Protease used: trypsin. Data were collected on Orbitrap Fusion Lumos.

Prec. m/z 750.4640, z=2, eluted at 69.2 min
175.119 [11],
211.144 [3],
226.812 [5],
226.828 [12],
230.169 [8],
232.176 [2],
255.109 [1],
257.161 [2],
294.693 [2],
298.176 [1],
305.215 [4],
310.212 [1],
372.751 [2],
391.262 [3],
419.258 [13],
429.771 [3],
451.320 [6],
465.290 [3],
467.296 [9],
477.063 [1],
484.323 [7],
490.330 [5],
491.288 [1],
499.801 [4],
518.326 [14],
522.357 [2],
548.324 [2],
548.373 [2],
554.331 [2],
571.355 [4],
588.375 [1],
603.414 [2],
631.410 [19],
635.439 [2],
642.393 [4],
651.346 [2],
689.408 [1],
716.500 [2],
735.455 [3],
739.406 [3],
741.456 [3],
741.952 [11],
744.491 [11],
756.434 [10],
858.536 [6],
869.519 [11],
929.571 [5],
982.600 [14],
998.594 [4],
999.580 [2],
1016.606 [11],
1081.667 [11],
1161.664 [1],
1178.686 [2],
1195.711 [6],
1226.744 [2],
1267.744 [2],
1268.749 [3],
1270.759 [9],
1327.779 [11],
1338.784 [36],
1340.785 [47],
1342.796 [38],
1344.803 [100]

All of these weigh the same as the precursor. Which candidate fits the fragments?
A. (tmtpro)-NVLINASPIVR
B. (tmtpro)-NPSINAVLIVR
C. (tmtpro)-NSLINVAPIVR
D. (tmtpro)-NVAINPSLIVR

Candidate A.

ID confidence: 99%
Peak assignments:
- 175.119: y1
- 484.323: y4
- 571.355: y5
- 642.393: y6
- 756.434: y7
- 869.519: y8
- 982.600: y9
- 1081.667: y10
- 419.258: b1
- 518.326: b2
- 631.410: b3
- 744.491: b4
- 858.536: b5
- 929.571: b6
- 1016.606: b7
- 1226.744: b9
- 257.161: y2-NH3
- 467.296: y4-NH3
- 554.331: y5-NH3
- 739.406: y7-NH3
- 998.594: b7-H2O
- 999.580: b7-NH3
- 391.262: a1
- 490.330: a2
- 603.414: a3
- 716.500: a4
- 741.456: prec-H2O 2+
- 741.952: prec-NH3 2+
- 298.176: int. SPI
- 310.212: int. PIV
- 305.215: intact tag